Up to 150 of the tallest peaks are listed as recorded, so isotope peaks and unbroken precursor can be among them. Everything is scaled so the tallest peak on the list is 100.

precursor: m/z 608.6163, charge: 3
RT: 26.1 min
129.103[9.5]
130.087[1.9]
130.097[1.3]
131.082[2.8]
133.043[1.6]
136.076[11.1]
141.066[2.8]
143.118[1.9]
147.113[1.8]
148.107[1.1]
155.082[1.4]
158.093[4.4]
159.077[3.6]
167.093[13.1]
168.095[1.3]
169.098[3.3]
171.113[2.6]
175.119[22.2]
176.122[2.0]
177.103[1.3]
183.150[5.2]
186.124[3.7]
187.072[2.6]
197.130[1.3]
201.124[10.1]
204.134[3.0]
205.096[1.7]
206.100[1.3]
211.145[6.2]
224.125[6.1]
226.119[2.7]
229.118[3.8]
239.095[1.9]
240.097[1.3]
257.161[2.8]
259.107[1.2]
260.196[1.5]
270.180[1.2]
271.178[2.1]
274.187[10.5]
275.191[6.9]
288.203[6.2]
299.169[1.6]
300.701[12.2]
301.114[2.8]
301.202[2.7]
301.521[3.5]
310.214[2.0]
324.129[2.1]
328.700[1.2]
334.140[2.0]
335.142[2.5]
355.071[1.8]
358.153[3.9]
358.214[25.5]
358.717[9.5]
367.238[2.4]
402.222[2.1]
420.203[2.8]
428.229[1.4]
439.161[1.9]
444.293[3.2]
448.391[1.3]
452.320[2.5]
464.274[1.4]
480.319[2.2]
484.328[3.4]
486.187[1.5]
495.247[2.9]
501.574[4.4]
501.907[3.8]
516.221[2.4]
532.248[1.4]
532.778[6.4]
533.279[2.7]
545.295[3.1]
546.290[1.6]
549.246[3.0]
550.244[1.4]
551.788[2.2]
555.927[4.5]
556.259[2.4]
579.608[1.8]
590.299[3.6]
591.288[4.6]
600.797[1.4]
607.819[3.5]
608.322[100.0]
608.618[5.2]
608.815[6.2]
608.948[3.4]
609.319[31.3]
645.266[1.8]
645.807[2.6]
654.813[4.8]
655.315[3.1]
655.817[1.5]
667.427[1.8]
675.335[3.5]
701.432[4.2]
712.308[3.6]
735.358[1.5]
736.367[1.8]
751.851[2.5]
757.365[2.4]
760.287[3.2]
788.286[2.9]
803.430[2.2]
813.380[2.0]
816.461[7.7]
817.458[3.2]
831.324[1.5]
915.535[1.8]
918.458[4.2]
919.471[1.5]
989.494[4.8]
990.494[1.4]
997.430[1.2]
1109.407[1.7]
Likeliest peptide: SAYH(+57.02)EDAYDDRGVIR
P(correct): 0.90
Modified residues: carbamidomethylation on H4 | Molecular formula: C77H114N24O28 | Share of listed intensity explained: 32% | Backbone bonds with an ion: 12 of 14 | Residues the ladder does not order: Y8-D9, G12-V13
Assignments: 131.08: a2 | 136.08: immonium Y | 141.07: b2-18 | 158.09: y1-17 | 159.08: b2 | 175.12: y1 | 176.12: y1 isotope | 270.18: internal GVI | 271.18: y2-17 | 288.20: y2 | 300.70: y5^2 | 301.20: y5^2 isotope | 358.21: y6^2 | 358.72: y6^2 isotope | 428.23: internal DRGV | 439.16: internal H(+57.02)ED | 444.29: y4 | 501.57: y12^3 | 501.91: y12^3 isotope | 516.22: b4 | 532.78: y9^2 | 533.28: y9^2 isotope | 555.93: y13^3 | 556.26: y13^3 isotope | 579.61: y14^3 | 608.62: prec^3 | 608.95: prec^3 isotope | 645.27: b5 | 645.81: y11-18^2 | 654.81: y11^2 | 655.32: y11^2 isotope | 655.82: y11^2 2nd isotope | 751.85: y12^2 | 760.29: b6 | 831.32: b7 | 1109.41: b9

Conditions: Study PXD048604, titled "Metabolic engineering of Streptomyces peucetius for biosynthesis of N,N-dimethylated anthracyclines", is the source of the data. Organism(s): Streptomyces peucetius subsp. caesius. Digestion enzyme: trypsin. Instrument: Q Exactive HF (fragmentation by HCD).